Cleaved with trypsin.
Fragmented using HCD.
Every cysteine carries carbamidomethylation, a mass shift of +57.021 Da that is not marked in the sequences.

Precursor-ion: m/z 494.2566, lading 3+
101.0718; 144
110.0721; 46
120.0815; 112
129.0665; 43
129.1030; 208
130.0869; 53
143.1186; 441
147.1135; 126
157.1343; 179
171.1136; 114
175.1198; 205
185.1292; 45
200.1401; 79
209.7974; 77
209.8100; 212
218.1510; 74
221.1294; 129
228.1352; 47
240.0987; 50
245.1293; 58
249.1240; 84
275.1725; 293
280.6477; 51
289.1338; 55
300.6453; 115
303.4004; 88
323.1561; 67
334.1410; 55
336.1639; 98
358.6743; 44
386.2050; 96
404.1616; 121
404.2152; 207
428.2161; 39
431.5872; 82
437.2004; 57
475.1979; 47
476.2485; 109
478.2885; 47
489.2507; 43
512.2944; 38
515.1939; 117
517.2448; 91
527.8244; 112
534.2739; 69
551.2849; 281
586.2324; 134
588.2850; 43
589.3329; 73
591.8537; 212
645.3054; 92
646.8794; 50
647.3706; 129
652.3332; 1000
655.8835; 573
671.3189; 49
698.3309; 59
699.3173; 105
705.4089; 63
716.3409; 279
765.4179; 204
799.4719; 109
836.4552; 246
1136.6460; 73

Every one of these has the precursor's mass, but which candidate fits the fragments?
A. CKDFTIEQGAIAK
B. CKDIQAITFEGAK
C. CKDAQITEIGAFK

Choose B, CKDIQAITFEGAK. Matching the b and y ions to the spectrum gives 4 for A, 15 for B and 7 for C.

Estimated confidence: 0.99
Marked peaks: y(1) = 147.1135; y(2) = 218.1510; y(3) = 275.1725; y(4) = 404.2152; y(5) = 551.2849; y(6) = 652.3332; y(7) = 765.4179; y(8) = 836.4552; b(2) = 289.1338; b(3) = 404.1616; b(4) = 517.2448; b(5) = 645.3054; b(5) 2+ = 323.1561; b(6) = 716.3409; b(6) 2+ = 358.6743; y(1)-H2O = 129.1030; y(1)-NH3 = 130.0869; y(2)-H2O = 200.1401; y(4)-H2O = 386.2050; b(6)-H2O = 698.3309; b(6)-NH3 = 699.3173; a(4) = 489.2507; internal-GA = 129.0665; internal-AI-CO = 157.1343; internal-AI = 185.1292; internal-TF-CO = 221.1294; internal-TF = 249.1240; internal-FEG = 334.1410; internal-DIQA = 428.2161; Imm-Q = 101.0718; Imm-F = 120.0815